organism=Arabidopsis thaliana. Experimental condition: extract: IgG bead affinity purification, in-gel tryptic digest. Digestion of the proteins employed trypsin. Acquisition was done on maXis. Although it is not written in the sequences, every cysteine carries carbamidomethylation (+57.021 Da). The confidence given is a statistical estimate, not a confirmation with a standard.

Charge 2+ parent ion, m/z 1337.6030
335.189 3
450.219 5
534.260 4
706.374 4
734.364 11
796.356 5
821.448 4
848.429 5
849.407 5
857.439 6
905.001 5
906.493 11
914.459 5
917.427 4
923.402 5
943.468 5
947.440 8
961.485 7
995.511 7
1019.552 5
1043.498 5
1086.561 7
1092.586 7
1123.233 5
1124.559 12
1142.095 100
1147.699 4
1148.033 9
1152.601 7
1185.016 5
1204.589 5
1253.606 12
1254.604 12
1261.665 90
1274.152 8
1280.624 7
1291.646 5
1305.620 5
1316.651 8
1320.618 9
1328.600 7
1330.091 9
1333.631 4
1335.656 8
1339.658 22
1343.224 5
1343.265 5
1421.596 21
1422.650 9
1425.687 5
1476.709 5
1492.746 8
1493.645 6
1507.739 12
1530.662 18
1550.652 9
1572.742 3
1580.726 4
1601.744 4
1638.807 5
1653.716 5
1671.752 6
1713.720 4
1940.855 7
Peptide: ALYGESINLYEPNDSTENVDDSTK (90%)
Modifications: none; Precursor error: -0.6 ppm; Cleavages seen: 8 of 23; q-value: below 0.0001; Neutral mass: 2673.191 Da
What each peak is: y3 at 335.189; y4 at 450.219; b5 at 534.260; a7 at 706.374; b7 at 734.364; b8 at 848.429; b9 at 961.485; b10 at 1124.559; b11 at 1253.606; b11 isotope at 1254.604; prec-H2O(2+) at 1328.600; b12-NH3 at 1333.631; y13 at 1421.596; y14 at 1550.652; y15 at 1713.720; y17 at 1940.855